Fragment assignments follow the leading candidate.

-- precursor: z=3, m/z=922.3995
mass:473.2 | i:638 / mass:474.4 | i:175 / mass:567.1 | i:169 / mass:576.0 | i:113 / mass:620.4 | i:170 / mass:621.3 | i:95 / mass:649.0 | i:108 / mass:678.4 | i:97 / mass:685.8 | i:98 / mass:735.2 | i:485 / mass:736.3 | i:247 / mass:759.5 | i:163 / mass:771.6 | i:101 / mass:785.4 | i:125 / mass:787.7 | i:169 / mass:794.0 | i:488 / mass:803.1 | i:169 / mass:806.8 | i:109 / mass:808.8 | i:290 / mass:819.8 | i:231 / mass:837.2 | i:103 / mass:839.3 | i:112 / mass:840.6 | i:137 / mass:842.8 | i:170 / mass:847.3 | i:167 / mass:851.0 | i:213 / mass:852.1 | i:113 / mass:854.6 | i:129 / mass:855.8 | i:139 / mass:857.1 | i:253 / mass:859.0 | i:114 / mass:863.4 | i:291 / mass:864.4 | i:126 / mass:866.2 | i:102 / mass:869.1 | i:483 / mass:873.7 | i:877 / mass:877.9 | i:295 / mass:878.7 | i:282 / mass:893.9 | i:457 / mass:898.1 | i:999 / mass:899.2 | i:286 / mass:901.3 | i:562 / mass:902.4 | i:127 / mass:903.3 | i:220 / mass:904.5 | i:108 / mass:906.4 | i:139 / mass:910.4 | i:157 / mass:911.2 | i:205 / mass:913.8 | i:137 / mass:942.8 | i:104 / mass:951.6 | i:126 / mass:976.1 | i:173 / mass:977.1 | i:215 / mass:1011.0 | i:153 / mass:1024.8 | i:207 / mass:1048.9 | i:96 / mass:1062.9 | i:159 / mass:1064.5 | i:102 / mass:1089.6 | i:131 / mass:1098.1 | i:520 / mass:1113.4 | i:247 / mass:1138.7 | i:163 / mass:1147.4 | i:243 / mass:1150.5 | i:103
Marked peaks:
473.2  y2
620.4  y3
735.2  y4
863.4  y5
1150.5  y8
685.8  b10-H3PO4 2+
759.5  b11-H3PO4 2+
1098.1  b17-H3PO4 2+
474.4  y2 iso1
736.3  y4 iso1
864.4  y5 iso1
Suggested sequence: [+229.1629]-SVAS[+79.9663]NQS[+79.9663]EM[+15.9949]EFSSLQDM[+15.9949]PK[+229.1629] (0.40) or [+229.1629]-S[+79.9663]VAS[+79.9663]NQSEM[+15.9949]EFSSLQDM[+15.9949]PK[+229.1629] (0.35) or [+229.1629]-S[+79.9663]VASNQS[+79.9663]EM[+15.9949]EFSSLQDM[+15.9949]PK[+229.1629] (0.20)
Protein match: Cell cycle and apoptosis regulator protein 2 (CCAR2, Q8N163)
Location: 675-693
Taxon: Homo sapiens
Measured neutral mass: 2764.177 Da

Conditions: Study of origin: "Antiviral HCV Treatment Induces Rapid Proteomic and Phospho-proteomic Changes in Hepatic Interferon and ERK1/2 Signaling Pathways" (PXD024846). Sample organism: Homo sapiens. Sample details: material: liver biopsy; clinical group: chronic hepatitis C virus infection; treatment: before and after direct-acting antiviral therapy mixed in TMT plex. Run on Orbitrap Fusion. Fragment masses are of low resolution, good to about 0.5 m/z.